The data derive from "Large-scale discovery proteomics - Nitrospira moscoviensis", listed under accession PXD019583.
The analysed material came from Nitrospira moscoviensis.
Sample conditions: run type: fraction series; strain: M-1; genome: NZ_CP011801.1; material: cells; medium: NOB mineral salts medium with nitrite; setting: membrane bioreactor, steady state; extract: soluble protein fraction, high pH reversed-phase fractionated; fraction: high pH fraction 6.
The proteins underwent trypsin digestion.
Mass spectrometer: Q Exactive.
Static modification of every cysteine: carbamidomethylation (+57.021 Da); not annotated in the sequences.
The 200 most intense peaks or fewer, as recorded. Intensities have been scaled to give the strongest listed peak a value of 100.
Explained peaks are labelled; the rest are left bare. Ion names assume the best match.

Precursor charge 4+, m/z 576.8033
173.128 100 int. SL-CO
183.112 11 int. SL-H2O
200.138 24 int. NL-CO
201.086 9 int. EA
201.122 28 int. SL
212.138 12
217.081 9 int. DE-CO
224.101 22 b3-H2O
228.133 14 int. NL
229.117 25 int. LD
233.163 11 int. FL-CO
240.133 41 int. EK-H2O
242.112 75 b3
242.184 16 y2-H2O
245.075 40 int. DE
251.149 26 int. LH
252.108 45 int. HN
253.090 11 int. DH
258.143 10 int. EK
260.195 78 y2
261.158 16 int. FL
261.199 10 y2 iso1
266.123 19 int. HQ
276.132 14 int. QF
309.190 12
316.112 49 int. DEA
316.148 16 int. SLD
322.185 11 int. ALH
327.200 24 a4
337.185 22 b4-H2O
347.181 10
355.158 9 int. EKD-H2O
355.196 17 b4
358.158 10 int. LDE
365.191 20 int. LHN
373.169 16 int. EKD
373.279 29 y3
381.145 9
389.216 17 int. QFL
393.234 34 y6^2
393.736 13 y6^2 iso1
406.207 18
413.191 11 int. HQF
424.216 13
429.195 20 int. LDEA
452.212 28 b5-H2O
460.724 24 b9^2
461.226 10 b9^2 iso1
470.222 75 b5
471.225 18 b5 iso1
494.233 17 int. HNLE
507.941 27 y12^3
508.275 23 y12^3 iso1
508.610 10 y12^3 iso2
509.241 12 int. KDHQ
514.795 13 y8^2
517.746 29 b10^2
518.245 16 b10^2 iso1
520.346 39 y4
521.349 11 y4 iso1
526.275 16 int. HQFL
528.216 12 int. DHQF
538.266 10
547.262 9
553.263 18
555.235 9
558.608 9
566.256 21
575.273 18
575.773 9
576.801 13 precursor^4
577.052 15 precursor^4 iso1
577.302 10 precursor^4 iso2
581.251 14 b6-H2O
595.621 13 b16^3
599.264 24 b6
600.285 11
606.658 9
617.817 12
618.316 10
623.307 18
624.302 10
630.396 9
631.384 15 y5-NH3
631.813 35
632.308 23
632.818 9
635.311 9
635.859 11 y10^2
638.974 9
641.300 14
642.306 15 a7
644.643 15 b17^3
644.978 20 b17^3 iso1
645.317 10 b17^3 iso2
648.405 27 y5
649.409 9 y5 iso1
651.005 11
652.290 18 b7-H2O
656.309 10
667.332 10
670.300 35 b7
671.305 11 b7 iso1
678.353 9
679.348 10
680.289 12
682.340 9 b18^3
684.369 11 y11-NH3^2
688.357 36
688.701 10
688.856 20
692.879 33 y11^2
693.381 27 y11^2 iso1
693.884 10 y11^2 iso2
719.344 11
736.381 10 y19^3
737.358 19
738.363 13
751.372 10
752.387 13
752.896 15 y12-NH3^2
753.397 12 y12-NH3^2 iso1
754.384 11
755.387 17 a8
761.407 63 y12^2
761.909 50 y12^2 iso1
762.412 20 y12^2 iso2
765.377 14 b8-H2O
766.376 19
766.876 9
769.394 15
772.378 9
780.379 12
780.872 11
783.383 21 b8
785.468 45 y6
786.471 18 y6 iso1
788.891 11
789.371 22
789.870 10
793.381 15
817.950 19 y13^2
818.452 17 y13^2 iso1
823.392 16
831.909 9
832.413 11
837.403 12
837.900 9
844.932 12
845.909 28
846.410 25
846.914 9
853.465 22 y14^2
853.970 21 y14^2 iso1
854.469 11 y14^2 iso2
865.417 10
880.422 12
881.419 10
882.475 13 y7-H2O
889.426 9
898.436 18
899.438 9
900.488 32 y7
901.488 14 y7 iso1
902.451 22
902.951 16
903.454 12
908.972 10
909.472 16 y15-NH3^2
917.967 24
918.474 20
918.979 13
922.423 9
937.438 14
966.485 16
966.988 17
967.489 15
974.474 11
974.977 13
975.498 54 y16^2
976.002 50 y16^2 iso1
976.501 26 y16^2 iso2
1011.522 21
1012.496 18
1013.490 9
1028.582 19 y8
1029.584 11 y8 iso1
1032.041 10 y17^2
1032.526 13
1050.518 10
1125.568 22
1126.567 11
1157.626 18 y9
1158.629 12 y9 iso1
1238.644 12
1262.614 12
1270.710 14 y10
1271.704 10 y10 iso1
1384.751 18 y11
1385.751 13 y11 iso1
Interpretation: PGSLDEALHNLEKDHQFLLK (confident)
Molecular formula: C103H162N28O32
Calculated monoisotopic mass: 2303.1910 Da
Precursor error: -3.0 ppm
Source protein: Glutamine synthetase (glnA, A0A0K2G9R8)
Species: Nitrospira moscoviensis
Observed mass: 2303.184 Da
Peptide ends: one end was not made by the enzyme